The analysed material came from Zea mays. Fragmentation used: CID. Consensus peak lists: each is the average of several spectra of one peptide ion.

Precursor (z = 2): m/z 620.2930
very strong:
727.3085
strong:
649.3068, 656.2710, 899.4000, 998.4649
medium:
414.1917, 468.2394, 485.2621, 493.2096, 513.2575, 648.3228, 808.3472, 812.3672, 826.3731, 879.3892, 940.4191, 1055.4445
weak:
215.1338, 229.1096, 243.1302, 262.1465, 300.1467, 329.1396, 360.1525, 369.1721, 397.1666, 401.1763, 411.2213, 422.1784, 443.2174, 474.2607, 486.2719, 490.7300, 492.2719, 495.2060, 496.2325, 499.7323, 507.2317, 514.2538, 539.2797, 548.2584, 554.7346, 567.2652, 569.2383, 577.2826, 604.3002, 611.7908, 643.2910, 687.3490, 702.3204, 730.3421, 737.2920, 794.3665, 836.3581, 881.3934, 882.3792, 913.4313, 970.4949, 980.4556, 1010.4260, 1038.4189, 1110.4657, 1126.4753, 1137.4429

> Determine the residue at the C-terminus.
Arginine, symbol R.

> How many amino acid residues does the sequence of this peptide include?
11 residues in total.

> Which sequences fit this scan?
LADNVAYAC(+57.02)SR - confident

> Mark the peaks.
262.15 is y2, 422.18 is y3, 493.21 is y4, 656.27 is y5, 727.31 is y6, 826.37 is y7, 940.42 is y8, 1055.44 is y9, 1126.48 is y10, 300.15 is b3, 414.19 is b4, 513.26 is b5, 1038.42 is y9-NH3, 554.73 is y10-H2O 2+, 397.17 is b4-NH3, 496.23 is b5-NH3, 567.27 is b6-NH3, 485.26 is a5, 329.14 is int(DNV), 486.27 is a5 M+1, 514.25 is b5 M+1

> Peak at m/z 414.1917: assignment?
The peak at m/z 414.1917 is b4: the first 4 residues (LADN), charge 1+.